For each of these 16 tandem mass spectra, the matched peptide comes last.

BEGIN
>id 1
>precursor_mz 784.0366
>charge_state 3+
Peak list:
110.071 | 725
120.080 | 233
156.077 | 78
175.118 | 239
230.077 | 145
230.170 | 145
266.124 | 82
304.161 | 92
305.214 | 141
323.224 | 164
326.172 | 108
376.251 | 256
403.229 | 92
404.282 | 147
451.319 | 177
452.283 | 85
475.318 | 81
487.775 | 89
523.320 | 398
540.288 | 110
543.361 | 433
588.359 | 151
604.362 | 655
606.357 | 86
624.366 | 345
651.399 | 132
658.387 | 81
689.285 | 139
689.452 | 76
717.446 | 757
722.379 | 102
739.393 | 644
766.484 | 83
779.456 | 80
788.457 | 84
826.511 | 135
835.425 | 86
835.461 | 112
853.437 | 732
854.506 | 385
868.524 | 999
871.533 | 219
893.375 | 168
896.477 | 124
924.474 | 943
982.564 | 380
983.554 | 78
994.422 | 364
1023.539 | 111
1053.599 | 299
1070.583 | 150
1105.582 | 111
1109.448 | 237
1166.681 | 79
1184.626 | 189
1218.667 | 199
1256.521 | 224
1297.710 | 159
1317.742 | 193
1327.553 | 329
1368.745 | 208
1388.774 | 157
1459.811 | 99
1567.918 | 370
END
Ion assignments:
175.12 → y1
304.16 → y2
403.23 → y3
540.29 → y4
689.29 → y5
893.38 → y7
994.42 → y8
1109.45 → y9
1256.52 → y10
1327.55 → y11
376.25 → b1
523.32 → b2
624.37 → b3
739.39 → b4
853.44 → b5
924.47 → b6
1023.54 → b7
606.36 → b3-H2O
835.43 → b5-H2O
896.48 → a6
230.08 → internal DN
110.07 → H immonium
120.08 → F immonium
305.21 → intact tag
Candidate peptides:
  [+304.2071]-AFTDNAVAFDTGFC[+45.9877]HVER (probable, 90%)
Species: Mus musculus

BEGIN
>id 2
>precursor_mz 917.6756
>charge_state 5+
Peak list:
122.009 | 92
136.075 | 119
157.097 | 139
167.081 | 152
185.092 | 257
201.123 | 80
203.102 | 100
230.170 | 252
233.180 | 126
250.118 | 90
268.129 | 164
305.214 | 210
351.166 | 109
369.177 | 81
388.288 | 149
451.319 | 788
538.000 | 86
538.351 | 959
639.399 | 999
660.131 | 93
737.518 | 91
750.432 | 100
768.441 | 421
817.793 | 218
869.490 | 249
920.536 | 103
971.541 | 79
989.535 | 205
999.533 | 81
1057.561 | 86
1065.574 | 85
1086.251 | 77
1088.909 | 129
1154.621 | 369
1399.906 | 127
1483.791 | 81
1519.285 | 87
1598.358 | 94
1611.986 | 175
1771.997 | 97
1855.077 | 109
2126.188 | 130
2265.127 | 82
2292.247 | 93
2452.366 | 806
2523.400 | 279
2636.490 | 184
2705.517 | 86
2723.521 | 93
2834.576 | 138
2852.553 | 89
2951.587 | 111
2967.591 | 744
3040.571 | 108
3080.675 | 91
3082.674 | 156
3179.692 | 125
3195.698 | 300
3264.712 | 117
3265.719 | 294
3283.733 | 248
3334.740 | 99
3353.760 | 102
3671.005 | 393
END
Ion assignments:
451.32 → y1
538.35 → y2
639.40 → y3
768.44 → y4
869.49 → y5
1057.56 → y7
1154.62 → y8
737.52 → b1
1399.91 → b4
1611.99 → b6
538.00 → b6 3+
1855.08 → b8
2126.19 → b10
817.79 → b13 3+
1483.79 → b18 2+
989.54 → b18 3+
1065.57 → b20 3+
750.43 → y4-H2O
3264.71 → b21-NH3
157.10 → internal PS-CO
167.08 → internal PS-H2O
185.09 → internal PS
201.12 → internal LS
203.10 → internal TT
305.21 → intact tag
3265.72 → b21-NH3 13C
Candidate peptides:
  [+304.2071]-K[+304.2071]TEK[+304.2071]PDQDRDPIDALSEDLDSC[+45.9877]PSTTETSK[+304.2071] (probable, 90%)
Species: Mus musculus

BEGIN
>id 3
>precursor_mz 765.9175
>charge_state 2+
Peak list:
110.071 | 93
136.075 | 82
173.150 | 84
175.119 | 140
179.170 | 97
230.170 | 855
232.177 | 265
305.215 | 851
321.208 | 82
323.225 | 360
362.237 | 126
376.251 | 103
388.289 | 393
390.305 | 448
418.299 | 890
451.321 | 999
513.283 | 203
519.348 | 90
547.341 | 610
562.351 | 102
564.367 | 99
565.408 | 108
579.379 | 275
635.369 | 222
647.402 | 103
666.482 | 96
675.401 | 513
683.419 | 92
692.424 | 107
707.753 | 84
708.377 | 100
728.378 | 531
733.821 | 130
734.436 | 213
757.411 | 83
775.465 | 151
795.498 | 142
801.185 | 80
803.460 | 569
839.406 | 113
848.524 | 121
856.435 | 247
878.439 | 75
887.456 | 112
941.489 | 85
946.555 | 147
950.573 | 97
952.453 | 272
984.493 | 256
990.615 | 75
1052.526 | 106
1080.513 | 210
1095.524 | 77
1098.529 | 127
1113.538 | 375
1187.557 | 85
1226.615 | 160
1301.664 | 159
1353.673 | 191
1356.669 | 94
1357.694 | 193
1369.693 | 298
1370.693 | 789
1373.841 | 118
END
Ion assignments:
451.32 → y1
579.38 → y2
728.38 → y3
856.44 → y4
984.49 → y5
1113.54 → y6
418.30 → b1
547.34 → b2
675.40 → b3
803.46 → b4
952.45 → b5
1080.51 → b6
562.35 → y2-NH3
839.41 → y4-NH3
1095.52 → y6-H2O
390.31 → a1
519.35 → a2
647.40 → a3
775.47 → a4
1052.53 → a6
757.41 → parent-NH3 2+
305.22 → intact tag
Candidate peptides:
  [+304.2071]-LEQQC[+45.9877]QK[+304.2071] (probable, 90%)
Species: Mus musculus

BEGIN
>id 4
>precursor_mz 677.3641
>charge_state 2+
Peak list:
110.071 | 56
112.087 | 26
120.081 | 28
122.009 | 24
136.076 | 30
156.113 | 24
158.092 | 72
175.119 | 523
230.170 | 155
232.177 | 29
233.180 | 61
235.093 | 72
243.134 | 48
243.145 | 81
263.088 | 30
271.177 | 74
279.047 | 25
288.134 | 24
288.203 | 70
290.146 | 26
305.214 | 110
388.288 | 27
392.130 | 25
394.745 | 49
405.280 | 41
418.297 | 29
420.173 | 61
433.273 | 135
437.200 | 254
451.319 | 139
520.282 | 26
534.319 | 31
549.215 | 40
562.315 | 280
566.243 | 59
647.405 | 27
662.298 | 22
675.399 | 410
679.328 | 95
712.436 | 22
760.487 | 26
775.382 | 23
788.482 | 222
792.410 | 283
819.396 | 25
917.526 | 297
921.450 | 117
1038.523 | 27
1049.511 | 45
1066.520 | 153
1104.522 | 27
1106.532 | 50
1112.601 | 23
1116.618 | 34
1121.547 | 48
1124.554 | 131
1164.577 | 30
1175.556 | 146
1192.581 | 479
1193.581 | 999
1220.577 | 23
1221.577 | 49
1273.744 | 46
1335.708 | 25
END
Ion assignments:
175.12 → y1
288.20 → y2
437.20 → y3
566.24 → y4
679.33 → y5
792.41 → y6
921.45 → y7
433.27 → b1
562.32 → b2
675.40 → b3
788.48 → b4
917.53 → b5
1066.52 → b6
158.09 → y1-NH3
271.18 → y2-NH3
420.17 → y3-NH3
549.22 → y4-NH3
662.30 → y5-NH3
775.38 → y6-NH3
405.28 → a1
534.32 → a2
647.41 → a3
760.49 → a4
1038.52 → a6
235.09 → internal C[+45.9877]I-CO
243.13 → internal EL
263.09 → internal C[+45.9877]I
279.05 → internal EC[+45.9877]
392.13 → internal LEC[+45.9877]
112.09 → R-NH3 immonium
305.21 → intact tag
Candidate peptides:
  [+304.2071]-QELLEC[+45.9877]IR (probable, 90%)

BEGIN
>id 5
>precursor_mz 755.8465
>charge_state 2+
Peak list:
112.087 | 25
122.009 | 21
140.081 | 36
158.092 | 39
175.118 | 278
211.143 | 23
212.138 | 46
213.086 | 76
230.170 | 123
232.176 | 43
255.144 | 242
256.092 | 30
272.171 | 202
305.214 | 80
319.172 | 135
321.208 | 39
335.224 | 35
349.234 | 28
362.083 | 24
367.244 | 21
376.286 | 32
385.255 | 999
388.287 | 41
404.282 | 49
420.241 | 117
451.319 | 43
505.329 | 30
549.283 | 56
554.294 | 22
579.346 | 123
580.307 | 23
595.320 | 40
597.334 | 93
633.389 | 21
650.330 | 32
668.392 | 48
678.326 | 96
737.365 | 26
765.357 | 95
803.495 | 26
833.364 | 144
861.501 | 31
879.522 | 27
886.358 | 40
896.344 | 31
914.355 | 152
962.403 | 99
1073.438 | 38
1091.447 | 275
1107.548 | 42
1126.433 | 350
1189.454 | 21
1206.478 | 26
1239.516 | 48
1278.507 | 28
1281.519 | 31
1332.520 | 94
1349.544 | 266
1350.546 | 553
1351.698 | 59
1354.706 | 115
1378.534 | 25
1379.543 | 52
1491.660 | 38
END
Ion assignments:
175.12 → y1
272.17 → y2
385.26 → y3
597.33 → y5
833.36 → y7
962.40 → y8
1091.45 → y9
420.24 → b1
549.28 → b2
678.33 → b3
765.36 → b4
914.36 → b5
1126.43 → b7
1239.52 → b8
158.09 → y1-NH3
255.14 → y2-NH3
367.24 → y3-H2O
580.31 → y5-NH3
1073.44 → y9-H2O
896.34 → b5-H2O
650.33 → a3
737.37 → a4
886.36 → a5
211.14 → internal LP
213.09 → internal PD
362.08 → internal C[+45.9877]PD
112.09 → R-NH3 immonium
305.21 → intact tag
Candidate peptides:
  [+304.2071]-DEESC[+45.9877]PDLPR (probable, 90%)
Species: Mus musculus

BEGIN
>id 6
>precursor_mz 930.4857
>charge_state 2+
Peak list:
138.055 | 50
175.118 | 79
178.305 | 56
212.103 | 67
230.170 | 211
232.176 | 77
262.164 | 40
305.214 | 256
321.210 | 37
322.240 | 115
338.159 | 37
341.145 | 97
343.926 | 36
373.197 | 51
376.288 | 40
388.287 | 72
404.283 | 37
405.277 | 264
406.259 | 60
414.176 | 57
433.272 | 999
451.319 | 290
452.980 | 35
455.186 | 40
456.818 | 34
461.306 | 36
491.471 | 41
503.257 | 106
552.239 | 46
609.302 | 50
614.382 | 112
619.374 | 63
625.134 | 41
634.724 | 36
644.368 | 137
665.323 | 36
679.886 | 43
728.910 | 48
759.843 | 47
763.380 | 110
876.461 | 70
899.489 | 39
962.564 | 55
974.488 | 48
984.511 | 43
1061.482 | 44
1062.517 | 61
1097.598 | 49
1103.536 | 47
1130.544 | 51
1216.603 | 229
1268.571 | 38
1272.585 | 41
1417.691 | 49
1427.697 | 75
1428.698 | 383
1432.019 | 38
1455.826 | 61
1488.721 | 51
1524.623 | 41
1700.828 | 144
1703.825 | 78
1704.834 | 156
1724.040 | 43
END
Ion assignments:
451.32 → y1
614.38 → y2
763.38 → y3
876.46 → y4
503.26 → y5 2+
1062.52 → y6
1216.60 → y8
1427.70 → y10
433.27 → b1
644.37 → b3
984.51 → b7
1097.60 → b8
405.28 → a1
212.10 → internal PN
341.15 → internal PGGE
552.24 → internal PNPGGE
305.21 → intact tag
Candidate peptides:
  [+304.2071]-QPNPGGELC[+45.9877]YK[+304.2071] (probable, 90%)
Species: Mus musculus

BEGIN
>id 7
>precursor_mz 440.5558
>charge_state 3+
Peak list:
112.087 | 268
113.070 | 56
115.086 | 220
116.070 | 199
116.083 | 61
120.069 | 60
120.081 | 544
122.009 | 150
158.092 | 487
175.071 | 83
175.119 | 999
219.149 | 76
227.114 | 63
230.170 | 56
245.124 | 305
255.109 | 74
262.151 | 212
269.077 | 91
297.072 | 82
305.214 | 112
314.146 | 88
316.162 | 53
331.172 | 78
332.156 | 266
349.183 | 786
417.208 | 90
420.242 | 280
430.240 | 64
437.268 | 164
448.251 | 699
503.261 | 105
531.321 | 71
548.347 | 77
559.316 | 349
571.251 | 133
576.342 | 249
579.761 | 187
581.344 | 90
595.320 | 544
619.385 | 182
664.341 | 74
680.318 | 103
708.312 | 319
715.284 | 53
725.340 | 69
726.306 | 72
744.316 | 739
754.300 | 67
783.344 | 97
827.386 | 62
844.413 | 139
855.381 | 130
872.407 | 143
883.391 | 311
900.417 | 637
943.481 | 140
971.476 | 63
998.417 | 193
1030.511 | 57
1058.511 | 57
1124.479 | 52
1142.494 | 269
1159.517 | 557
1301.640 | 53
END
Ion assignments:
175.12 → y1
262.15 → y2
349.18 → y3
448.25 → y4
595.32 → y5
744.32 → y6
900.42 → y7
420.24 → b1
576.34 → b2
725.34 → b3
872.41 → b4
971.48 → b5
1058.51 → b6
158.09 → y1-NH3
245.12 → y2-NH3
331.17 → y3-H2O
332.16 → y3-NH3
430.24 → y4-H2O
726.31 → y6-H2O
883.39 → y7-NH3
559.32 → b2-NH3
708.31 → b3-NH3
855.38 → b4-NH3
548.35 → a2
844.41 → a4
943.48 → a5
1030.51 → a6
175.07 → internal SS
269.08 → internal C[+45.9877]F-CO
297.07 → internal C[+45.9877]F
112.09 → R-NH3 immonium
120.08 → F immonium
305.21 → intact tag
Candidate peptides:
  [+304.2071]-DRC[+45.9877]FVSSR (probable, 90%)
Species: Mus musculus

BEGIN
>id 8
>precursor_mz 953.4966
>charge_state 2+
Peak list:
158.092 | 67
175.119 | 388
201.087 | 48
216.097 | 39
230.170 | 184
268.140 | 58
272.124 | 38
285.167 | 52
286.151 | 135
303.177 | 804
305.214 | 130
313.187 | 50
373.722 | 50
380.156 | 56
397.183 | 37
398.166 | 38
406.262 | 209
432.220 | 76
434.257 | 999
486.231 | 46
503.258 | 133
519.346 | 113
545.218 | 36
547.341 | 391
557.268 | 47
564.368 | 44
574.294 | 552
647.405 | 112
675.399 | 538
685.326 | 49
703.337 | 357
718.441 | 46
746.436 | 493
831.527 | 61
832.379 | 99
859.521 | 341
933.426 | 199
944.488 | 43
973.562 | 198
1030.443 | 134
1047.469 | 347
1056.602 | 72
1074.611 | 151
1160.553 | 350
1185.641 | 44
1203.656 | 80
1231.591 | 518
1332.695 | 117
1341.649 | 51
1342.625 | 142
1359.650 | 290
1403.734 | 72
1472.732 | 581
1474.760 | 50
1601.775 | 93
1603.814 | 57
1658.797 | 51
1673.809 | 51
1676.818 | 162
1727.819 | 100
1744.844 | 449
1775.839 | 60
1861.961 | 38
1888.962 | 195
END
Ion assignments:
175.12 → y1
303.18 → y2
432.22 → y3
503.26 → y4
574.29 → y5
703.34 → y6
832.38 → y7
933.43 → y8
1047.47 → y9
1160.55 → y10
1231.59 → y11
1359.65 → y12
1472.73 → y13
434.26 → b1
547.34 → b2
675.40 → b3
746.44 → b4
859.52 → b5
973.56 → b6
1074.61 → b7
1203.66 → b8
1332.70 → b9
1403.73 → b10
1474.76 → b11
1603.81 → b12
158.09 → y1-NH3
285.17 → y2-H2O
286.15 → y2-NH3
486.23 → y4-NH3
557.27 → y5-NH3
685.33 → y6-H2O
1030.44 → y9-NH3
1341.65 → y12-H2O
1342.63 → y12-NH3
1056.60 → b7-H2O
1185.64 → b8-H2O
406.26 → a1
519.35 → a2
647.41 → a3
718.44 → a4
831.53 → a5
944.49 → parent-H2O 2+
201.09 → internal EA
216.10 → internal NT
272.12 → internal EAA
313.19 → internal LQA
305.21 → intact tag
Candidate peptides:
  (+304.21)-ELQALNTEEAAEQR (secure, 99%)

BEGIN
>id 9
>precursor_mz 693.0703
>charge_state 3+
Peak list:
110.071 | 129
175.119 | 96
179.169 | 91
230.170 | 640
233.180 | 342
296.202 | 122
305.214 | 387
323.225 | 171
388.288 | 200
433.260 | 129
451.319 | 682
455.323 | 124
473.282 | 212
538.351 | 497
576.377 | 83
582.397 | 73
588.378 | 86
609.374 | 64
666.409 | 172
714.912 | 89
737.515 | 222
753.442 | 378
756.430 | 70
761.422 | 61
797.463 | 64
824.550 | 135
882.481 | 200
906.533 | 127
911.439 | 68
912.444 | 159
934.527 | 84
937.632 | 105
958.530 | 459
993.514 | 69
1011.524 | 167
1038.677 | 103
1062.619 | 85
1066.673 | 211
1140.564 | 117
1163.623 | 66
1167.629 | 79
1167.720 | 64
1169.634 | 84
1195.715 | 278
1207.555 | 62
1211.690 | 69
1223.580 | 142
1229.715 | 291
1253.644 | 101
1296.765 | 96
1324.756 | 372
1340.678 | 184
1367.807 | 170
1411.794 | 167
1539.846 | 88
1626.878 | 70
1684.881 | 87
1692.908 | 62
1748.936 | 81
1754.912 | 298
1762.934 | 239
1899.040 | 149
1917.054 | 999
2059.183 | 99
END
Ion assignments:
451.32 → y1
538.35 → y2
666.41 → y3
753.44 → y4
882.48 → y5
1011.52 → y6
1140.56 → y7
1253.64 → y8
1340.68 → y9
737.52 → b1
824.55 → b2
937.63 → b3
1066.67 → b4
1195.72 → b5
1324.76 → b6
1411.79 → b7
1539.85 → b8
1626.88 → b9
993.51 → y6-H2O
761.42 → b8-H2O 2+
1038.68 → a4
1167.72 → a5
1296.77 → a6
305.21 → intact tag
Candidate peptides:
  (+304.21)-K(+304.21)SLEEESQSK(+304.21) (secure, 99%)
Species: Mus musculus

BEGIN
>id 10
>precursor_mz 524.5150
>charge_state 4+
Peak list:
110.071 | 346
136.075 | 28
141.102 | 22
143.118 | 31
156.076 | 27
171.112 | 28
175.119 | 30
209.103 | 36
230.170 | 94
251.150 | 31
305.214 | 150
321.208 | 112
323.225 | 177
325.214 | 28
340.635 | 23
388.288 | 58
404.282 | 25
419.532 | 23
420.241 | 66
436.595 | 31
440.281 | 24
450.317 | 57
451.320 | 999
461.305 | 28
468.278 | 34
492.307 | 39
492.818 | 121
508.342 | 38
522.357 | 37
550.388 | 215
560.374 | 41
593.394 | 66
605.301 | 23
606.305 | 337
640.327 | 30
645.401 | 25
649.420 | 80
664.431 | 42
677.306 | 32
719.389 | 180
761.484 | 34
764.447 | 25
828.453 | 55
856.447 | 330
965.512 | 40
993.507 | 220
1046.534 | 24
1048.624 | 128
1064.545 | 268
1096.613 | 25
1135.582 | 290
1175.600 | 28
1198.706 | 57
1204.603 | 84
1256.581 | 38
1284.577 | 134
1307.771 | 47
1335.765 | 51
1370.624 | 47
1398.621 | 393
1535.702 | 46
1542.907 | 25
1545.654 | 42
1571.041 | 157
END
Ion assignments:
451.32 → y1
550.39 → y2
420.24 → b1
606.31 → b3
719.39 → b4
856.45 → b5
993.51 → b6
1064.55 → b7
1135.58 → b8
1284.58 → b9
1398.62 → b10
1545.65 → b11
1175.60 → y8-CH4SO
1046.53 → b7-H2O
828.45 → a5
965.51 → a6
1256.58 → a9
1370.62 → a10
209.10 → internal HA
251.15 → internal LH
110.07 → H immonium
305.21 → intact tag
Candidate peptides:
  [+304.2071]-DADLHHAAC[+45.9877]NM[+15.9949]VK[+304.2071] (probable, 90%)
Species: Mus musculus

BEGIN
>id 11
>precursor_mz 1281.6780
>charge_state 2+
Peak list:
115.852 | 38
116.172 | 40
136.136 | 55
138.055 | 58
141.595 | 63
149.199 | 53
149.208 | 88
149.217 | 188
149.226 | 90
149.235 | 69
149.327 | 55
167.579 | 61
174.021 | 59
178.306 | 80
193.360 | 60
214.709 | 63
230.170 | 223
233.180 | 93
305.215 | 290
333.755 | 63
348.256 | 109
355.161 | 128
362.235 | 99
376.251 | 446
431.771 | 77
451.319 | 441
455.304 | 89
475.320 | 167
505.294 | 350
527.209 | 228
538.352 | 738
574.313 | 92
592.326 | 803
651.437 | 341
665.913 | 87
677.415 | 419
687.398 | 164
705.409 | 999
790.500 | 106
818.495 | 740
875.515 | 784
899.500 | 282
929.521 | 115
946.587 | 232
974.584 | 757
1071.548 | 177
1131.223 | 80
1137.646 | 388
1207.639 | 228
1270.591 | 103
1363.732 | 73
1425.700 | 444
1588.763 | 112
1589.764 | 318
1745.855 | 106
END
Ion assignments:
451.32 → y1
538.35 → y2
651.44 → y3
899.50 → y5
1071.55 → y7
1425.70 → y10
1588.76 → y11
376.25 → b1
505.29 → b2
592.33 → b3
705.41 → b4
818.50 → b5
875.52 → b6
974.58 → b7
1137.65 → b8
1363.73 → b10
574.31 → b3-H2O
687.40 → b4-H2O
348.26 → a1
677.42 → a4
790.50 → a5
946.59 → a7
355.16 → internal PEQ
527.21 → internal PEQGD
305.22 → intact tag
Candidate peptides:
  [+304.2071]-AESLIGVYPEQGDC[+45.9877]VISK[+304.2071] (probable, 90%)
Species: Mus musculus

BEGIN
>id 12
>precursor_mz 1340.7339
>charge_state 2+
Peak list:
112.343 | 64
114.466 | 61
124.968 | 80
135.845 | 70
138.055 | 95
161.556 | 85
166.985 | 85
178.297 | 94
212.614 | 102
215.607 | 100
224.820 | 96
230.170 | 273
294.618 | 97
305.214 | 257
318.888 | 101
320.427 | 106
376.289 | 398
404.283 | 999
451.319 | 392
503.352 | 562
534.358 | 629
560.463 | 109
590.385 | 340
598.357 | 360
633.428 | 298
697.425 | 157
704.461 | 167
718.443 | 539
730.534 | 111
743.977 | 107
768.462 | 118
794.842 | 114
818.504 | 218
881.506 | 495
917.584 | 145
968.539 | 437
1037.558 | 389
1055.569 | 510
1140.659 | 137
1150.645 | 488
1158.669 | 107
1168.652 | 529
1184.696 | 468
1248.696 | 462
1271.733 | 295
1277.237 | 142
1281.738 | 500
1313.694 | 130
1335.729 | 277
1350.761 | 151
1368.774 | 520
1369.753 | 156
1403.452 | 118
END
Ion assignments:
451.32 → y1
598.36 → y2
697.43 → y3
768.46 → y4
404.28 → b1
503.35 → b2
590.39 → b3
718.44 → b4
881.51 → b5
968.54 → b6
1055.57 → b7
1168.65 → b8
1281.74 → b9
1368.77 → b10
534.36 → y2-CH4SO
633.43 → y3-CH4SO
704.46 → y4-CH4SO
818.50 → y5-CH4SO
1248.70 → y9-CH4SO
1335.73 → y10-CH4SO
1037.56 → b7-H2O
1150.65 → b8-H2O
1350.76 → b10-H2O
376.29 → a1
1140.66 → a8
305.21 → intact tag
Candidate peptides:
  (+304.21)-VVSQYSSLLSPM(+15.99)SVNAVM(+15.99)K(+304.21) (secure, 99%)
Species: Mus musculus

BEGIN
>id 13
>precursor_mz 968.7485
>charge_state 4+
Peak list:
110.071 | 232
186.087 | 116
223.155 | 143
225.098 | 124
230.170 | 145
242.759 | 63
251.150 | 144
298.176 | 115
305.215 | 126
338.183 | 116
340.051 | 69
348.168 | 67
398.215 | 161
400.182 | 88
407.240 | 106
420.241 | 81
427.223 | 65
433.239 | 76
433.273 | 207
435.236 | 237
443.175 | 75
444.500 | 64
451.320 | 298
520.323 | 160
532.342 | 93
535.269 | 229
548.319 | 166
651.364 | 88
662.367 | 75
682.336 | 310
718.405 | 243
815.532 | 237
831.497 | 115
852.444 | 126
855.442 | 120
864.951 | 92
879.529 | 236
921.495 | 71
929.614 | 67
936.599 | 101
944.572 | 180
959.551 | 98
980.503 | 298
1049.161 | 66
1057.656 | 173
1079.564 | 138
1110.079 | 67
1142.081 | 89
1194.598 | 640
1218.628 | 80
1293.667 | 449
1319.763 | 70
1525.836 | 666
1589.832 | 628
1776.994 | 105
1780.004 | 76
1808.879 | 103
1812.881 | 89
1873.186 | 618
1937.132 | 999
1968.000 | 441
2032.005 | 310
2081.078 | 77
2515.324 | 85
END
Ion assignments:
451.32 → y1
959.55 → y5
1589.83 → y10
2032.01 → y14
420.24 → b1
535.27 → b2
682.34 → b3
852.44 → b5
980.50 → b6
1079.56 → b7
1194.60 → b8
1293.67 → b9
1142.08 → b18 2+
1525.84 → y10-CH4SO
1968.00 → y14-CH4SO
2081.08 → y15-CH4SO
2515.32 → y19-CH4SO
855.44 → b13-H2O 2+
298.18 → internal PLS
338.18 → internal LSH
400.18 → internal GQVD
435.24 → internal PLSH
443.18 → internal PTED
548.32 → internal PLSHL
110.07 → H immonium
305.22 → intact tag
Candidate peptides:
  (+304.21)-DDFLGQVDVPLSHLPTEDPTM(+15.99)ERPYTFK(+304.21) (probable, 90%)
Species: Mus musculus

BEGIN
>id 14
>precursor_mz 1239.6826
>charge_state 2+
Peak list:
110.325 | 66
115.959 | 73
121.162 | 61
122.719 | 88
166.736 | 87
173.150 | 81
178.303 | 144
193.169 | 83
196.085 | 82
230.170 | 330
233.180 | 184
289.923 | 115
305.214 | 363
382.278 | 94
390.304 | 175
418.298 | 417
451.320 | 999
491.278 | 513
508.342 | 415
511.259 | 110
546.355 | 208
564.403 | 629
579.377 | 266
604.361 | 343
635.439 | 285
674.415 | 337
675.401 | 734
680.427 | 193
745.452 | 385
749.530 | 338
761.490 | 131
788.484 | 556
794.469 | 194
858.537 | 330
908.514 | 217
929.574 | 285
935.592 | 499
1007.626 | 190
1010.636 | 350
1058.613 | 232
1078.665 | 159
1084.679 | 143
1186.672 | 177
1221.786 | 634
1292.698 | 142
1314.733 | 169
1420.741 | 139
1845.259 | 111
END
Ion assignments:
451.32 → y1
508.34 → y2
579.38 → y3
680.43 → y4
794.47 → y5
908.51 → y6
1292.70 → y9
1420.74 → y10
418.30 → b1
546.36 → b2
674.42 → b3
745.45 → b4
858.54 → b5
929.57 → b6
1058.61 → b7
1186.67 → b8
1314.73 → b9
390.30 → a1
305.21 → intact tag
Candidate peptides:
  (+304.21)-LQQALAEQQQQNNTAGK(+304.21) (secure, 99%)
Species: Mus musculus

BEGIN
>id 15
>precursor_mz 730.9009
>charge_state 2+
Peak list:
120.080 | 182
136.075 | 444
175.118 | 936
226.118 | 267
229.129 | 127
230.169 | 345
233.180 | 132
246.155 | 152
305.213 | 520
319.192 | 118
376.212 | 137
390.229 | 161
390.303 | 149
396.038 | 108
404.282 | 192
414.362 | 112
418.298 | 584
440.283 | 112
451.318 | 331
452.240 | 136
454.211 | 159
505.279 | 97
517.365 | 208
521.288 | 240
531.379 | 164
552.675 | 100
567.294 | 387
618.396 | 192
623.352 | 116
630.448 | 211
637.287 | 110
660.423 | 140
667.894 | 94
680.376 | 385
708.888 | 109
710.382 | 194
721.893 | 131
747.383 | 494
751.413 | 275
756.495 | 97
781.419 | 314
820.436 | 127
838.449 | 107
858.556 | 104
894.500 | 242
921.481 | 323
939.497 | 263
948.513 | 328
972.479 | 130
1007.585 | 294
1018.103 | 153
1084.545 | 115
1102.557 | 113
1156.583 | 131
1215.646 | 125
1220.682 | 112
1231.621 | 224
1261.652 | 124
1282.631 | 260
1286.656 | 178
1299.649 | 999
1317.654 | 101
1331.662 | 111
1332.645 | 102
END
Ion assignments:
175.12 → y1
246.16 → y2
623.35 → y5
710.38 → y6
781.42 → y7
894.50 → y8
1007.59 → y9
454.21 → b1
567.29 → b2
680.38 → b3
751.41 → b4
838.45 → b5
939.50 → b6
1102.56 → b7
1215.65 → b8
229.13 → y2-NH3
505.28 → y4-NH3
820.44 → b5-H2O
921.48 → b6-H2O
1084.55 → b7-H2O
721.89 → parent-H2O 2+
136.08 → Y immonium
305.21 → intact tag
Candidate peptides:
  [+304.2071]-C[+45.9877]LLASTYLAR (probable, 90%)
Species: Mus musculus

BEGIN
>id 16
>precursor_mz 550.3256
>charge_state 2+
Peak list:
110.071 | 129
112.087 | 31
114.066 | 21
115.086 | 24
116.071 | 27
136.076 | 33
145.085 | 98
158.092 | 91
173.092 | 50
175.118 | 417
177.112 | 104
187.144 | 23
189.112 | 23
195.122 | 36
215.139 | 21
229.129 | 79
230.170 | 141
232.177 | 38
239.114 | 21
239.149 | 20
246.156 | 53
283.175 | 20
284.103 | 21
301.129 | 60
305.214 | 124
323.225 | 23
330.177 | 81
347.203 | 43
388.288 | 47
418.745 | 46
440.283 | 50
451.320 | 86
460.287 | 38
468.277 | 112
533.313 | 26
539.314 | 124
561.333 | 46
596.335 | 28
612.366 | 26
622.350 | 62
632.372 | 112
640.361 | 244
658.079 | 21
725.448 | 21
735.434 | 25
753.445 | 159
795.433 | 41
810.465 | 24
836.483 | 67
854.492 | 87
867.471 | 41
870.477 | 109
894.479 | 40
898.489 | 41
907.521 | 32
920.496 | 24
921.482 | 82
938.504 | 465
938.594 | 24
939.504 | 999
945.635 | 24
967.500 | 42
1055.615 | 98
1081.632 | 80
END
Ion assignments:
175.12 → y1
246.16 → y2
347.20 → y3
460.29 → y4
561.33 → y5
632.37 → y6
468.28 → b1
539.31 → b2
640.36 → b3
753.45 → b4
854.49 → b5
158.09 → y1-NH3
229.13 → y2-NH3
330.18 → y3-NH3
622.35 → b3-H2O
735.43 → b4-H2O
836.48 → b5-H2O
907.52 → b6-H2O
440.28 → a1
612.37 → a3
725.45 → a4
112.09 → R-NH3 immonium
136.08 → Y immonium
305.21 → intact tag
Candidate peptides:
  (+304.21)-YATLTAR (secure, 99%)
Species: Mus musculus

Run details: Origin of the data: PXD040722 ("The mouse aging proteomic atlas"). Organism(s): Mus musculus. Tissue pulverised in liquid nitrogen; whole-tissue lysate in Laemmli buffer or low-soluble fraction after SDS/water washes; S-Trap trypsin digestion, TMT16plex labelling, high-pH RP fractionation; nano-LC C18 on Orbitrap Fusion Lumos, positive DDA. The enzyme used for digestion was trypsin. Measurements were performed with Orbitrap Fusion Lumos as the instrument.